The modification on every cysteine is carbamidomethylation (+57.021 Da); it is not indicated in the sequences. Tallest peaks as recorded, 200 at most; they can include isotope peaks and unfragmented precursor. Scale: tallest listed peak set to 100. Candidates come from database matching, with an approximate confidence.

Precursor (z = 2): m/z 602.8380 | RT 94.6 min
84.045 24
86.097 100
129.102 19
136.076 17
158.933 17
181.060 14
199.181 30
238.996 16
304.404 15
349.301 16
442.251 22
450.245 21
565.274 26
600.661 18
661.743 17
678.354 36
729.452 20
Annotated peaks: 450.245 = y4; 565.274 = y5; 678.354 = y6; 199.181 = a2; 84.045 = imm(Q-NH3); 86.097 = imm(L/I)
Candidate sequences:
* LIQTALDAFGR: 0.90
Mass error: +0.2 ppm
Bond coverage: 3 of 10
Order not fixed by the main ion series: L1-A5, A8-R11

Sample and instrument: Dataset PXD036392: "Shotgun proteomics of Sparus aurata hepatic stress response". organism=Sparus aurata. Sample details: material: liver; trial: overcrowding; time: 54 days. The proteins had been digested by trypsin. Measurements were performed with Q Exactive as the instrument.